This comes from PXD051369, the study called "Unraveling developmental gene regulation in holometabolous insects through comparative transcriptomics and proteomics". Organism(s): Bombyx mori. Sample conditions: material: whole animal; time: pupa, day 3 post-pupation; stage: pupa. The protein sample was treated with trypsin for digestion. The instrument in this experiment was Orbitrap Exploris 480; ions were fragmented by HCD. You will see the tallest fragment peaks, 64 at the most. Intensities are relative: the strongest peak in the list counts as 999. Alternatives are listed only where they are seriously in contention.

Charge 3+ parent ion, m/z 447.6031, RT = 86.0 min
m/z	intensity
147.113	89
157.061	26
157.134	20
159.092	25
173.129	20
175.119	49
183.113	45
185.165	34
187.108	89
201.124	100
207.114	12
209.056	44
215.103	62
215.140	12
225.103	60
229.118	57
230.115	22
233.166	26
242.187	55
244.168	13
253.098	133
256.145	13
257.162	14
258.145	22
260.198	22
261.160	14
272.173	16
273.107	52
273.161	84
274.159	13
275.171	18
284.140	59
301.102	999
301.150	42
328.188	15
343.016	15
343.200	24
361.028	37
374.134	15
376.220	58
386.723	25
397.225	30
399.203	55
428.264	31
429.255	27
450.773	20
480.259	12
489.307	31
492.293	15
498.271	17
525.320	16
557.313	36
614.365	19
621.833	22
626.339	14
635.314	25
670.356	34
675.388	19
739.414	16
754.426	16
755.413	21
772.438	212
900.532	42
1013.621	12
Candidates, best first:
1. LDVLKPWITQK [very high, 99%]
Modified residues: none
Matched intensity: 27%
Cleavages seen: 10 of 10
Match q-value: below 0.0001
Order taken from the database: none
Fragment ions: 147.11 = y1 | 275.17 = y2 | 376.22 = y3 | 489.31 = y4 | 675.39 = y5 | 772.44 = y6 | 386.72 = y6^2+ | 900.53 = y7 | 450.77 = y7^2+ | 1013.62 = y8 | 614.37 = y10^2+ | 229.12 = b2 | 328.19 = b3 | 257.16 = y2-H2O | 258.15 = y2-NH3 | 754.43 = y6-H2O | 755.41 = y6-NH3 | 201.12 = a2 | 343.20 = int ITQ | 397.23 = int PWI | 498.27 = int PWIT | 525.32 = int LKPW | 159.09 = imm W